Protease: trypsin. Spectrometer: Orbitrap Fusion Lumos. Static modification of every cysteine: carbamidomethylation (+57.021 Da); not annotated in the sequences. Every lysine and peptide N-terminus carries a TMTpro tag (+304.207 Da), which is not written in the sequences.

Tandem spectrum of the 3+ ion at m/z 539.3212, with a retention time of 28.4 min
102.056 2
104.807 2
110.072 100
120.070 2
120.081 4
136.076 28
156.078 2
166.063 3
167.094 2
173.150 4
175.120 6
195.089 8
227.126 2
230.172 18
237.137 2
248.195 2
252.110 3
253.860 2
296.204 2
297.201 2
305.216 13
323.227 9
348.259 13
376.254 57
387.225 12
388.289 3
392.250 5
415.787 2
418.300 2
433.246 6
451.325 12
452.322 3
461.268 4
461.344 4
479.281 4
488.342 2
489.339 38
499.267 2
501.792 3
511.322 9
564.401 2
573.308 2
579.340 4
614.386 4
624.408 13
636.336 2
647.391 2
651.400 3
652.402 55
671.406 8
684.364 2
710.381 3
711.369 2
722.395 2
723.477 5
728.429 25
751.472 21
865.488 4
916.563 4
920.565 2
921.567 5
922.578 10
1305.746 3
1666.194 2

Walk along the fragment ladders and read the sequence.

Given a precursor m/z of 539.3212 and a charge of 3+, the neutral mass equals 1614.942 Da.

Start at 19.018 (water plus a proton) and follow the y series from the C-terminus:
y1 451.325: +432.307 = K(+304.21)
y2 614.386: +163.061 = Y
y3 671.406: +57.020 = G
y4 728.429: +57.023 = G
y5 865.488: +137.059 = H
Remaining mass between the last y ion and MH+: 750.46 = residues not identified by this step

From a start of one proton (1.007), the b ions read from the N-terminal end:
b1 376.254: +375.247 = A with the terminal +304.21
b2 489.339: +113.085 = L/I
b3 652.402: +163.063 = Y
b4 751.472: +99.070 = V

Calculated mass 1614.938 Da; matched peptide ALYVHGGYK. Note that the steps do not separate L from I.

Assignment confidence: near certain, 99%
Marked peaks: Imm-H = 110.072 | b1 = 376.254 | b3 = 652.402 | b2 = 489.339 | Imm-Y = 136.076 | y4 = 728.429 | b4 = 751.472 | intact tag = 305.216 | a1 = 348.259 | a3 = 624.408 | y1 = 451.325 | int(HG) = 195.089 | y3 = 671.406 | y5++ = 433.246 | a4 = 723.477 | y5 = 865.488 | a2 = 461.344 | y2 = 614.386 | b7++ = 501.792 | int(HGG) = 252.110 | int(VH) = 237.137 | int(HG-CO) = 167.094